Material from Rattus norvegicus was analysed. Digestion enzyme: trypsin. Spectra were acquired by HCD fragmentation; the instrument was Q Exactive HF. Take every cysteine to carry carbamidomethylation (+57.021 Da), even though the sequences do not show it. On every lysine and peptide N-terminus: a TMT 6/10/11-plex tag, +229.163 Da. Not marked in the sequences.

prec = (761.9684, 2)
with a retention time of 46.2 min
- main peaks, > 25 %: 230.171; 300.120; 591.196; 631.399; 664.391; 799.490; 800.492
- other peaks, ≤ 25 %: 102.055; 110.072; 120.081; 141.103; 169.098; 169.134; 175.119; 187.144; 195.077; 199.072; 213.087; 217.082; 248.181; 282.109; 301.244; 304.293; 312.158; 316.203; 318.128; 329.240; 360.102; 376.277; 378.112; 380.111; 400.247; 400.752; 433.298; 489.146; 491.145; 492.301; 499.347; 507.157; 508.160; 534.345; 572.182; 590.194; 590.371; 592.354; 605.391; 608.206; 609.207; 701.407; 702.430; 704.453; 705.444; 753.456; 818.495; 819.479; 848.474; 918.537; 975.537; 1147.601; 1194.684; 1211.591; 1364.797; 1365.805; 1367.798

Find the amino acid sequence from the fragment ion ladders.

Precursor m/z 761.9684, charge 2+, neutral mass 1521.922 Da.

Take water plus a proton (19.018) as the start and read the y series from the C-terminus:
y1 376.277: +357.259 = K(+229.16)
y3 592.354: +216.077 = possibly D + T, or E + S
y4 705.444: +113.090 = L/I
y5 819.479: +114.035 = N
y6 918.537: +99.058 = V
y8 1194.684: +276.147 = possibly L/I + Y
Difference between MH+ and the last y ion: 328.25 = V with the terminal +229.16

The b ions, taken from the N-terminus, build up from a proton (1.007):
b1 329.240: +328.233 = V with the terminal +229.16
b2 492.301: +163.061 = Y
b3 605.391: +113.090 = L/I
b4 704.453: +99.062 = V
b5 818.495: +114.042 = N

Sequence with mass gaps: VYLVNL[216.077 Da]K. I and L are not distinguished.

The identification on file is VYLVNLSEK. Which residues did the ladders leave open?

Gap 216.077 -> SE (216.075)
The whole peptide comes to 1521.917 Da, against 1521.922 measured.

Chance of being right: 99%
Interpreted peaks: 800.492: b_5-H2O | 230.171: whole tag | 376.277: y_1 | 329.240: b_1 | 605.391: b_3 | 704.453: b_4 | 492.301: b_2 | 819.479: y_5 | 1194.684: y_8 | 918.537: y_6 | 592.354: y_3 | 705.444: y_4 | 301.244: a_1 | 753.456: parent-NH3²⁺ | 102.055: imm E | 818.495: b_5